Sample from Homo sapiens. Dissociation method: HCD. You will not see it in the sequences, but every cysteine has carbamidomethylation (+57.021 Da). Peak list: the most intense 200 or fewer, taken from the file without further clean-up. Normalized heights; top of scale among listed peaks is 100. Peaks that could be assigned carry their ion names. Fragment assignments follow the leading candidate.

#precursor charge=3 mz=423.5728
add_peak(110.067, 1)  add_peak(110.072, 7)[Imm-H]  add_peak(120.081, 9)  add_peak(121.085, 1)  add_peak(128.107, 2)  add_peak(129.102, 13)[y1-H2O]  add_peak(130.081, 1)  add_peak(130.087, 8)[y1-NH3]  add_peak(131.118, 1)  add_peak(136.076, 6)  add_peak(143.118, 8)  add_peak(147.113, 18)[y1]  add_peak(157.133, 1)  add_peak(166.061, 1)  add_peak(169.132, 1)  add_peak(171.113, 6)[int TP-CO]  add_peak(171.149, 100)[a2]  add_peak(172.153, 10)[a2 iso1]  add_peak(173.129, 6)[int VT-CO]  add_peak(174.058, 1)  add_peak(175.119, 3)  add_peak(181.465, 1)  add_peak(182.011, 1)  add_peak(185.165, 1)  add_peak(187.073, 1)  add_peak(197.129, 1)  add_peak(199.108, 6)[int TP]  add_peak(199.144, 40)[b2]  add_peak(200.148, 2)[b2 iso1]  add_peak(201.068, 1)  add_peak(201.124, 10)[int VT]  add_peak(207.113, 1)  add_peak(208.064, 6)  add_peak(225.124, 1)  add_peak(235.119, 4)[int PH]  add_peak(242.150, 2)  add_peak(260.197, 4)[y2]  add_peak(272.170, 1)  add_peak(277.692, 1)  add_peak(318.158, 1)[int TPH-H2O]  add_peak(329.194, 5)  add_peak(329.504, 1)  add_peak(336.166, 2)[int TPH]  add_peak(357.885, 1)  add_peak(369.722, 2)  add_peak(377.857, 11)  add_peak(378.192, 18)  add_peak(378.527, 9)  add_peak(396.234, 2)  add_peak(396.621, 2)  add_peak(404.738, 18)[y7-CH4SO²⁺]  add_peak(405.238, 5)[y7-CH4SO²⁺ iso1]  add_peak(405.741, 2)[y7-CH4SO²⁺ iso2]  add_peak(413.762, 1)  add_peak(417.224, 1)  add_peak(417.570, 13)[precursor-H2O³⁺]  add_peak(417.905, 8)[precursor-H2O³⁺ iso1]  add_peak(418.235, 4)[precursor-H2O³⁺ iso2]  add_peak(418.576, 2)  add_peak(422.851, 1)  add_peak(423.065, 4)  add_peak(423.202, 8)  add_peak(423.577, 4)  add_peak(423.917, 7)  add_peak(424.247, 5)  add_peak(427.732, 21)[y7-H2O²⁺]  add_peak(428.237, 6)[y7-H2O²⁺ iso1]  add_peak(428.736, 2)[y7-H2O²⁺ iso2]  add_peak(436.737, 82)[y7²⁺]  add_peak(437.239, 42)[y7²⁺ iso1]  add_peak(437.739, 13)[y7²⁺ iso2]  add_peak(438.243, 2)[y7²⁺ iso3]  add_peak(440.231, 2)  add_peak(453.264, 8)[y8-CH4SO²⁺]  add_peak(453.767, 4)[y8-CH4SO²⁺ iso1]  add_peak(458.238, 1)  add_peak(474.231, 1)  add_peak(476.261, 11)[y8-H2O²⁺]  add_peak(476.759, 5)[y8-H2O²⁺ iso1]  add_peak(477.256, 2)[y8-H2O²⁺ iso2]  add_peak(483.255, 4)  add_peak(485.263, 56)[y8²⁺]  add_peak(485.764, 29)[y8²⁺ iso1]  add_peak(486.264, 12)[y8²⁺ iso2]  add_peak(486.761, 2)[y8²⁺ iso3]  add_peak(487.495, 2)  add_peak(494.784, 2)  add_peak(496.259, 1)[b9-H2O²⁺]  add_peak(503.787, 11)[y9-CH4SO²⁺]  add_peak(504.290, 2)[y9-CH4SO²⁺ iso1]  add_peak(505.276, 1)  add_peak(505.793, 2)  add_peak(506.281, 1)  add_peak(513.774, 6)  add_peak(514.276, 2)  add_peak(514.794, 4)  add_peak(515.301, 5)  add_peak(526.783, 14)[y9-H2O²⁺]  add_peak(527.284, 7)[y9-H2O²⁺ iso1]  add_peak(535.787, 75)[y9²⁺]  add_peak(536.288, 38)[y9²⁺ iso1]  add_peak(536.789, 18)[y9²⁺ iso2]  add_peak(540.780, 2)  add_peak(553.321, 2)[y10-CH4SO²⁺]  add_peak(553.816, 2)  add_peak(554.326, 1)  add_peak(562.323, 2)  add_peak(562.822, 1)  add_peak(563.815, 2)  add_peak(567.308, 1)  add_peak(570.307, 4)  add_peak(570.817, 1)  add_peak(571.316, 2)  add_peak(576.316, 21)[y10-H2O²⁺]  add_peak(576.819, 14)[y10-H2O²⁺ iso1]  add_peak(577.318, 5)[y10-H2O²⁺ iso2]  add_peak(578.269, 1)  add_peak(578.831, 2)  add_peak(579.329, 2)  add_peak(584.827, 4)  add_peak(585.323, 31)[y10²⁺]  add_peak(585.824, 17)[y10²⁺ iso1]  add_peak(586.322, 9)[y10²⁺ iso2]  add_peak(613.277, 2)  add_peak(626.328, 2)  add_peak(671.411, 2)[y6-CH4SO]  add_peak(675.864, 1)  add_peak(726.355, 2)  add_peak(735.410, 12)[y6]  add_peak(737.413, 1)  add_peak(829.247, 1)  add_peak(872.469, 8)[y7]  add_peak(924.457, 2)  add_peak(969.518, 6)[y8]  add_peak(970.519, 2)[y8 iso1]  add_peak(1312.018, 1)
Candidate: VVTPHTM(ox)NLLK (prob. 99%)
Molecular formula: C56H97N15O16S; Precursor mass error: +0.6 ppm; Matched intensity: 81%